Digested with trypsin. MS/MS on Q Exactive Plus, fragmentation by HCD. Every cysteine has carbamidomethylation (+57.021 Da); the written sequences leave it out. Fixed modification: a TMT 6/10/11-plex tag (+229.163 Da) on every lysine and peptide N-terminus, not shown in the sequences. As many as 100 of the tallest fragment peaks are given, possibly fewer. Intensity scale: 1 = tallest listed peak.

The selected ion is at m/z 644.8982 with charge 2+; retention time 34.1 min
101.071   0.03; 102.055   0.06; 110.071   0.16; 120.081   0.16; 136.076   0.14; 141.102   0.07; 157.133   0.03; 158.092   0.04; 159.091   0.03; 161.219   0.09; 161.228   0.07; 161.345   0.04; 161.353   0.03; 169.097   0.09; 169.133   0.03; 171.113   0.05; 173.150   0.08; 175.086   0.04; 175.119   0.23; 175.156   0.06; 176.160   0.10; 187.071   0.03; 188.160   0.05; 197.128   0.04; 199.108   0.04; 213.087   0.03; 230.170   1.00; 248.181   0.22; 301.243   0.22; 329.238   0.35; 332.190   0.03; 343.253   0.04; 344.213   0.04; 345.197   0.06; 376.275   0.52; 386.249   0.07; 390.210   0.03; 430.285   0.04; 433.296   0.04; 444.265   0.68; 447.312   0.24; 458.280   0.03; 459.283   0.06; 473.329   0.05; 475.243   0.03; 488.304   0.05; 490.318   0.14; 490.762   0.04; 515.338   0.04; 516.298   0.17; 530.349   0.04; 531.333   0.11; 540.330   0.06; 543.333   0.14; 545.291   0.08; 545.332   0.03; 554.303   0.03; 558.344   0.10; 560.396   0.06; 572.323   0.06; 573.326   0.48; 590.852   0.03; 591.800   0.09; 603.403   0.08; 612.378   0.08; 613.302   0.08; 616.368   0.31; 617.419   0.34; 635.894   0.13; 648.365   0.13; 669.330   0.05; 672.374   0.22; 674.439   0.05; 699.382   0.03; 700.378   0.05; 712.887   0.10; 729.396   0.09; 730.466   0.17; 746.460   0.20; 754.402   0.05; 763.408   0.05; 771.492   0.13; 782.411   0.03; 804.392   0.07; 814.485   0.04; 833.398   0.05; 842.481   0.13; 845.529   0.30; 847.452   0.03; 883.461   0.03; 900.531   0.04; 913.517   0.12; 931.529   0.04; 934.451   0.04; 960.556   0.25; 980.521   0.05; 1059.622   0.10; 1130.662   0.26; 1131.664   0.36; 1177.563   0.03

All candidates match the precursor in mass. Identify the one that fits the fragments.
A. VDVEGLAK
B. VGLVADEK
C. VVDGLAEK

A, namely VDVEGLAK.

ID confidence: 99%
Matched peaks: Imm-E (102.055) | tag ion (230.170) | a1 (301.243) | b1 (329.238) | y1 (376.275) | y2-NH3 (430.285) | b2 (444.265) | y2 (447.312) | a3 (515.338) | b3 (543.333) | y3 (560.396) | y4 (617.419) | precursor-H2O^2 (635.894) | b4 (672.374) | b5 (729.396) | y5 (746.460) | a6 (814.485) | b6 (842.481) | y6 (845.529) | b7 (913.517) | y7 (960.556)